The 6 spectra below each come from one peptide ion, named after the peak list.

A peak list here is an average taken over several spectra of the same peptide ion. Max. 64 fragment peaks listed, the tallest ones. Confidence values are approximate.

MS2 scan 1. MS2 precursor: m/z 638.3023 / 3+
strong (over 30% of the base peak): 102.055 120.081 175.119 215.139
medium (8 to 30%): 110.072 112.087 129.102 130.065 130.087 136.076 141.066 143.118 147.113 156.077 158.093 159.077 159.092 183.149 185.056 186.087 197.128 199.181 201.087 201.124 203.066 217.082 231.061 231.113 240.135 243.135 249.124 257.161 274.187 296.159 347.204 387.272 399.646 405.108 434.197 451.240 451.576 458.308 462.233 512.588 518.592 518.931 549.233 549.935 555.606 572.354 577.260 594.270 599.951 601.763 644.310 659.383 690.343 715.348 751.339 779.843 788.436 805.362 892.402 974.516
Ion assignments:
- y1 +R, 175.119
- y3 +AT, 347.204
- y4 +D, 462.233
- y5 +D, 577.260
- y6 +L, 690.343
- y7 +D, 805.362
- y8 +S, 892.402
- b2 +EL, 243.135
- y1-NH3, 158.093
- b3-H2O, 296.159
- a1, 102.055
- a2, 215.139
- internal QFAS, 434.197
- R-NH3 immonium, 112.087
- F immonium, 120.081
Matches:
* ELAAFS(+56.03)QFASDLDDATR (99%)

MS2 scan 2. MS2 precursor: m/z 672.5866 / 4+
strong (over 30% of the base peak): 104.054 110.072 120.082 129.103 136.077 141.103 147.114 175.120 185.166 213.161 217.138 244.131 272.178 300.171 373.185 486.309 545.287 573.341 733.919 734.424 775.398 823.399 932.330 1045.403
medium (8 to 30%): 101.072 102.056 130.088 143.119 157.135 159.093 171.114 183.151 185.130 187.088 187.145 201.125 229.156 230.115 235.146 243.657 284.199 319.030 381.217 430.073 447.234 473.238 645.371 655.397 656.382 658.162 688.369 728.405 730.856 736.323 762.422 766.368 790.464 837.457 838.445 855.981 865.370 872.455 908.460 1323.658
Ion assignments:
- y1 +R, 175.120
- y4 +PIT, 486.309
- y4++, 243.657
- y5 +S, 573.341
- y6 +D, 688.369
- y7 +S, 775.398
- y8 +P, 872.455
- b6, 762.422
- b11, 1323.658
- b12++ +H, 730.856
- b14++ +AN, 823.399
- b16++ +IG, 908.460
- y4-NH3++, 235.146
- a6, 734.424
- internal DRT, 373.185
- M immonium, 104.054
- H immonium, 110.072
- F immonium, 120.082
- Y immonium, 136.077
Matches:
* YLDRTLPDAFMHANIGPSDSPITR (90%)

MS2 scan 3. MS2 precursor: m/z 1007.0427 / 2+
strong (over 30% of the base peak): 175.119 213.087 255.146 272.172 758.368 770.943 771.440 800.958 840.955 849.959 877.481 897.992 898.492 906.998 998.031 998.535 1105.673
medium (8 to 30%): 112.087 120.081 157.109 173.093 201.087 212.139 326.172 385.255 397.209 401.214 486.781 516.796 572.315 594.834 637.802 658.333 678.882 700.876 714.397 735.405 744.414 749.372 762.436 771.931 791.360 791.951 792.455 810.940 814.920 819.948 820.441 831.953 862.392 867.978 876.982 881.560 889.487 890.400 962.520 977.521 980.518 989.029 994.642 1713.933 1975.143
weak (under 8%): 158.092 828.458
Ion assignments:
- y1 +R, 175.119
- y2 +P, 272.172
- y3 +L, 385.255
- y8, 881.560
- y9 +L, 994.642
- y14++, 744.414
- y15++ +I, 800.958
- y17++ +PD, 906.998
- b2 +AE, 201.087
- y1-H2O, 157.109
- y1-NH3, 158.092
- y2-NH3, 255.146
- y10-H2O++, 572.315
- y14-H2O++, 735.405
- y15-H2O++, 791.951
- y15-NH3++, 792.455
- y16-NH3++, 849.959
- y17-H2O++, 897.992
- y17-NH3++, 898.492
- y18-H2O++, 962.520
- a2, 173.093
- parent-H2O++, 998.031
- parent-NH3++, 998.535
- internal PD, 213.087
- internal PDI, 326.172
- internal PDIA, 397.209
- R-NH3 immonium, 112.087
Matches:
* AEPDIAALAELAALQLLPR with a potassium ion in place of a proton (+37.956 Da) (unlocalised) (90%)

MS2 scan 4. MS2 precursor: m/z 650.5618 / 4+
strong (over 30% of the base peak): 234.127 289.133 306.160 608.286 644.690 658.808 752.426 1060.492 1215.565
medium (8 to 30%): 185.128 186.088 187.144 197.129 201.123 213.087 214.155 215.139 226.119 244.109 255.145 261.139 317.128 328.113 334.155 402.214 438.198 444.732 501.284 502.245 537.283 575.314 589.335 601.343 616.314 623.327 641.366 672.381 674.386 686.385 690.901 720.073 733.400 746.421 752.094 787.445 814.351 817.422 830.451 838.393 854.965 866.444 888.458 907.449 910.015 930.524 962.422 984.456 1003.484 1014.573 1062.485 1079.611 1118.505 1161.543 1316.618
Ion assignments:
- y2 +VH, 255.145
- y3 +F, 402.214
- y4 +V, 501.284
- y5 +D, 616.314
- y8 +GSK, 888.458
- y8++, 444.732
- y9 +D, 1003.484
- y9++, 502.245
- y10 +D, 1118.505
- y11 +P, 1215.565
- y11++, 608.286
- y12 +T, 1316.618
- y12++, 658.808
- b2 +WF, 334.155
- a2, 306.160
- internal PDD, 328.113
Matches:
* WFNADKGFGFITPDDGSKDVFVH (99%)

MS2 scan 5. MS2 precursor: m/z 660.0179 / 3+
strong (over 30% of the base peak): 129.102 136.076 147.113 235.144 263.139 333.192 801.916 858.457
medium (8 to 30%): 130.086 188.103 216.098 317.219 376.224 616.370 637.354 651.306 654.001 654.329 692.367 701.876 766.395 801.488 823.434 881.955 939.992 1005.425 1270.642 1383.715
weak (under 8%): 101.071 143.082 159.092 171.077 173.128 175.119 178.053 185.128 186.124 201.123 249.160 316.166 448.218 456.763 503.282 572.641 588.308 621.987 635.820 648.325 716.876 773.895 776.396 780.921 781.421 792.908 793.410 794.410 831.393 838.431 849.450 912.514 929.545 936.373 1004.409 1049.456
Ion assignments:
- y1 +K, 147.113
- y2 +W, 333.192
- y3 +D, 448.218
- y6 +SQL, 776.396
- y11++, 637.354
- y12++ +E, 701.876
- y13++ +E, 766.395
- y14++ +A, 801.916
- y15++ +L, 858.457
- y15+++, 572.641
- y16++ +Y, 939.992
- b2 +VY, 263.139
- b3 +L, 376.224
- b15++, 823.434
- y1-H2O, 129.102
- y1-NH3, 130.086
- y2-NH3, 316.166
- y3-NH3++, 216.098
- y14-H2O++, 792.908
- y14-NH3++, 793.410
- y15-H2O++, 849.450
- a2, 235.144
- internal LA, 185.128
- Q immonium, 101.071
- Y immonium, 136.076
- W immonium, 159.092
Matches:
* VYLAEEGGRKVSQLDWK (99%)

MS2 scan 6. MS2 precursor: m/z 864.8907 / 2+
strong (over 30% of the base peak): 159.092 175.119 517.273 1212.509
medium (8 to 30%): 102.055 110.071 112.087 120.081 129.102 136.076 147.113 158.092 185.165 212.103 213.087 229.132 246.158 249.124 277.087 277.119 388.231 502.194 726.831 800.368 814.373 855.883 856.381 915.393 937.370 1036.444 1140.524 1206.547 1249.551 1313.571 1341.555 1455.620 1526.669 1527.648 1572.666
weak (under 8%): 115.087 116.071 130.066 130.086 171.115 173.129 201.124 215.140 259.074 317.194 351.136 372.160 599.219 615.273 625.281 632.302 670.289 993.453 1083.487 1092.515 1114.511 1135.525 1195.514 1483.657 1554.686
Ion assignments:
- y1 +R, 175.119
- y2 +A, 246.158
- y3 +A, 317.194
- y4 +A, 388.231
- y5 +E, 517.273
- y6 +D, 632.302
- b4, 599.219
- b9, 1212.509
- b10 +E, 1341.555
- b13 +AAA, 1554.686
- y1-NH3, 158.092
- y2-NH3, 229.132
- y6-NH3, 615.273
- y7-H2O, 800.368
- y8-NH3, 915.393
- a10, 1313.571
- a13, 1526.669
- parent-H2O++, 855.883
- parent-NH3++, 856.381
- internal WDEA, 502.194
- E immonium, 102.055
- R-NH3 immonium, 112.087
- F immonium, 120.081
- W immonium, 159.092
- a13 iso1, 1527.648
Matches:
* EFWNVVNWDEAAAR with a sodium ion in place of a proton (+21.982 Da) (unlocalised) (99%)

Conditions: Taxonomy: Escherichia coli. Fragmentation mode: HCD.